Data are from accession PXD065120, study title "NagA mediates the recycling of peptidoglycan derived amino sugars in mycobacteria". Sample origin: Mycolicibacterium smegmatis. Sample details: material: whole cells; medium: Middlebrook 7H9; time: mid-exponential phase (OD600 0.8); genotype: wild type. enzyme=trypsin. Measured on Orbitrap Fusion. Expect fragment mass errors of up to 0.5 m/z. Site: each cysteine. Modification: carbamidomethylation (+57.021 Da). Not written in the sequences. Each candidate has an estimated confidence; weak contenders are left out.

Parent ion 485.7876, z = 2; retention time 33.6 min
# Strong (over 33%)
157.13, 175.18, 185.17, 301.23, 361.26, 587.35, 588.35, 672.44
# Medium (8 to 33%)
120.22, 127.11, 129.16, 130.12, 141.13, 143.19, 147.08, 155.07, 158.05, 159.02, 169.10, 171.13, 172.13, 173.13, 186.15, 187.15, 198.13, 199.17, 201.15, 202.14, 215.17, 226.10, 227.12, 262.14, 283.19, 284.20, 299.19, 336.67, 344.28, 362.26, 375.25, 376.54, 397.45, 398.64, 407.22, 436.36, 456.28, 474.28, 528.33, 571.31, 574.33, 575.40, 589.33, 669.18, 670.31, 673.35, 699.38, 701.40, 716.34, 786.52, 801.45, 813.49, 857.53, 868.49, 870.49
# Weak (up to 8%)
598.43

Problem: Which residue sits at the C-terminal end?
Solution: The residue is arginine (R).

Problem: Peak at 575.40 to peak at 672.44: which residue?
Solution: Gap 97.04: proline (P), residue mass 97.05.

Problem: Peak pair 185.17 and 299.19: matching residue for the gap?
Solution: Spacing 114.02 -> asparagine (N), residue mass 114.04.

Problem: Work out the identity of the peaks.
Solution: 175.18 y1 +R; 262.14 y2 +S; 375.25 y3 +L; 474.28 y4 +V; 575.40 y5 +T; 672.44 y6 +P; 786.52 y7 +N; 857.53 y8 +A; 185.17 b2 +IA; 299.19 b3 +N; 157.13 a2; 673.35 y6 isotope

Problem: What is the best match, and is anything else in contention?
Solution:
1. IANPTVLSR | high, 99%

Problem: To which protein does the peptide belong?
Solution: Probable phosphoketolase (MSMEI_3526, I7GBR0), residues 212 to 220.

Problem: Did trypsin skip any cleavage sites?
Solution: Count: 0.

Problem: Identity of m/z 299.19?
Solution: Assignment for m/z 299.19: b3, i.e. the first 3 residues (IAN), charge 1+.